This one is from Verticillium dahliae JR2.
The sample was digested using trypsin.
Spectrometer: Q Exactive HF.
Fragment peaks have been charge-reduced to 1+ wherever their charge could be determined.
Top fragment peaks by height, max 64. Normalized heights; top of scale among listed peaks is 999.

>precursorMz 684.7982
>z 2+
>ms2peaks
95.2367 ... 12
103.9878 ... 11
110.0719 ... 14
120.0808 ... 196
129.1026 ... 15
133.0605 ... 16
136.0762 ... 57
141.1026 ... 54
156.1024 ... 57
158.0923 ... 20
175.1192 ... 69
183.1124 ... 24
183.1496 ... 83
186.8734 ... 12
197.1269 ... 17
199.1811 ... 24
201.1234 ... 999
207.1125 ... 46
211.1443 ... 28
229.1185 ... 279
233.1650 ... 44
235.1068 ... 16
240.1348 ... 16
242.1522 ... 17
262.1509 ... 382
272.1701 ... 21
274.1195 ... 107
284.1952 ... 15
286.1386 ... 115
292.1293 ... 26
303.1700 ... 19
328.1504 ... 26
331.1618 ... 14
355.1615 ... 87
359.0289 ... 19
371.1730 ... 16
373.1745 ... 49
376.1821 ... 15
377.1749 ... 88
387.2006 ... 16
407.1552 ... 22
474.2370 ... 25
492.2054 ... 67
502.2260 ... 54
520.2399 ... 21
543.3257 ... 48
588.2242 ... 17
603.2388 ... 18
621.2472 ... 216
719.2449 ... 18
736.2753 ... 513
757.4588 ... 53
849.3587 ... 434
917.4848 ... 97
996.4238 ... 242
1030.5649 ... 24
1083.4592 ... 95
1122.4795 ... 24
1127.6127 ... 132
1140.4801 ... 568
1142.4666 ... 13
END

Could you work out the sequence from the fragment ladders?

For precursor m/z 684.7982 and charge 2+: neutral mass 1367.582 Da.

Take water plus a proton (19.018) as the start and read the y series from the C-terminus:
y1 175.1192: +156.1014 = R
y2 262.1509: +87.0317 = S
y3 377.1749: +115.0240 = D
y4 492.2054: +115.0305 = D
y5 621.2472: +129.0418 = E
y6 736.2753: +115.0281 = D
y7 849.3587: +113.0834 = L/I
y8 996.4238: +147.0651 = F
y9 1083.4592: +87.0354 = S
y10 1140.4801: +57.0209 = G
Between the last y ion and the whole peptide (MH+): 228.11 = possibly D + L/I, or E + V, or M + P (order not shown)

b fragments, read from the N-terminus, starting with one proton (1.007):
b2 229.1185: +228.1112 = possibly D + L/I, or E + V, or M + P (order not shown)
b3 286.1386: +57.0201 = G
b4 373.1745: +87.0359 = S
b5 520.2399: +147.0654 = F

Reading, N- to C-terminus: <228.1112>GSFLDEDDSR (unresolved stretches are given as masses). L stands for leucine or isoleucine, which have the same mass.

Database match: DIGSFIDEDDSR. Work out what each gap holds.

228.1112 Da is DI, whose residues add up to 228.111.
Calculated mass 1367.584 Da; observed 1367.582 Da.

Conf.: 99%
Fragment matches: 120.0808 Imm-F, 158.0923 y(1)-NH3, 175.1192 y(1), 201.1234 a(2), 207.1125 internal SF-CO, 229.1185 b(2), 235.1068 internal SF, 262.1509 y(2), 274.1195 internal GSF-H2O, 286.1386 b(3), 292.1293 internal GSF, 355.1615 b(4)-H2O, 373.1745 b(4), 377.1749 y(3), 492.2054 y(4), 502.2260 b(5)-H2O, 520.2399 b(5), 603.2388 y(5)-H2O, 621.2472 y(5), 719.2449 y(6)-NH3, 736.2753 y(6), 849.3587 y(7), 996.4238 y(8), 1083.4592 y(9), 1122.4795 y(10)-H2O, 1140.4801 y(10)